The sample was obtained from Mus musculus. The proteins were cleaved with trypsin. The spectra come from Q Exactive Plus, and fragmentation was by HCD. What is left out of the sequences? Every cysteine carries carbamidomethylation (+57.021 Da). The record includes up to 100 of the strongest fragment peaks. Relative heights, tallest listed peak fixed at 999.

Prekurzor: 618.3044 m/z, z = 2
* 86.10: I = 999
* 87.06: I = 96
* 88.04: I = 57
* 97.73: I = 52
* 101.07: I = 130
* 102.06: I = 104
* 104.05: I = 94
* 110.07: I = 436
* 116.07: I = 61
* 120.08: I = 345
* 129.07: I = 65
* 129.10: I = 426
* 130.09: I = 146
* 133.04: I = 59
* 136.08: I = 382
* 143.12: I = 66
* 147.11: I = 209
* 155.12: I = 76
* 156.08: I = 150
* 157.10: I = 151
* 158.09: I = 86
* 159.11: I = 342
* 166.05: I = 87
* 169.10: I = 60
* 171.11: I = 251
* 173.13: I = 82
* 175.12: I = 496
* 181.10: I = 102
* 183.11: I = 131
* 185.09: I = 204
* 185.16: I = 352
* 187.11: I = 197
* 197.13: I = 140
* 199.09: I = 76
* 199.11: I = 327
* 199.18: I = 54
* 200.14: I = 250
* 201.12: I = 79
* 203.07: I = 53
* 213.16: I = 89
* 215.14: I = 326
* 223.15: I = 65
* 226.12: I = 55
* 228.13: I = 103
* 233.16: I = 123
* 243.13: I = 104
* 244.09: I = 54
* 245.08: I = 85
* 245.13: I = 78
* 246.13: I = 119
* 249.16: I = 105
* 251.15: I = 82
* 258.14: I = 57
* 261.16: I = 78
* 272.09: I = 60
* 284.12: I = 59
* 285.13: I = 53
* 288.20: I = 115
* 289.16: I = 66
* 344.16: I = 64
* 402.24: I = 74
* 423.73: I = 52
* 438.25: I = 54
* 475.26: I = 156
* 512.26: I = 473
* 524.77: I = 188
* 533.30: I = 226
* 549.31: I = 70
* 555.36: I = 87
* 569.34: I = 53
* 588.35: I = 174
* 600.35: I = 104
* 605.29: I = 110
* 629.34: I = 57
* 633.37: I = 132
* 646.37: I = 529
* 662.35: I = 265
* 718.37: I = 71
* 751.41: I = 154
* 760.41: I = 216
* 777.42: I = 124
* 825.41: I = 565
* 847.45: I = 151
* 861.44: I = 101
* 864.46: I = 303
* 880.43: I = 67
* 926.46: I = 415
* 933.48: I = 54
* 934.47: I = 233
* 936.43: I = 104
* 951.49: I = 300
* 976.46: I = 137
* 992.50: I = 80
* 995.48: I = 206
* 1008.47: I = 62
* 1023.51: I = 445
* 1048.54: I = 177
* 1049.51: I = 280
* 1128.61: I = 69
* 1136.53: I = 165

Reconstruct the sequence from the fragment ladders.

A precursor at m/z 618.3044 with charge 2+ means a neutral mass of 1234.594 Da.

y series, C-terminal residue first, counted from water plus a proton (19.018):
y1 175.12: +156.10 = R
y2 289.16: +114.04 = N
y3 402.24: +113.08 = L/I
y4 549.31: +147.07 = F
y5 646.37: +97.06 = P
y6 760.41: +114.04 = N
y7 847.45: +87.04 = S
y8 934.47: +87.02 = S
y9 1049.51: +115.04 = D
y10 1136.53: +87.02 = S
MH+ minus the last y ion: 99.07 = V

Sequence matched: VSDSSNPFLNR (theoretical mass 1234.594 Da). Telling L from I takes more than these masses.

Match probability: 99%
Annotated peaks: 175.12 = y1, 289.16 = y2, 402.24 = y3, 549.31 = y4, 646.37 = y5, 760.41 = y6, 847.45 = y7, 934.47 = y8, 1049.51 = y9, 1136.53 = y10, 187.11 = b2, 158.09 = y1-NH3, 629.34 = y5-NH3, 169.10 = b2-H2O, 284.12 = b3-H2O, 159.11 = a2, 86.10 = imm. L/I, 87.06 = imm. N, 88.04 = imm. D, 120.08 = imm. F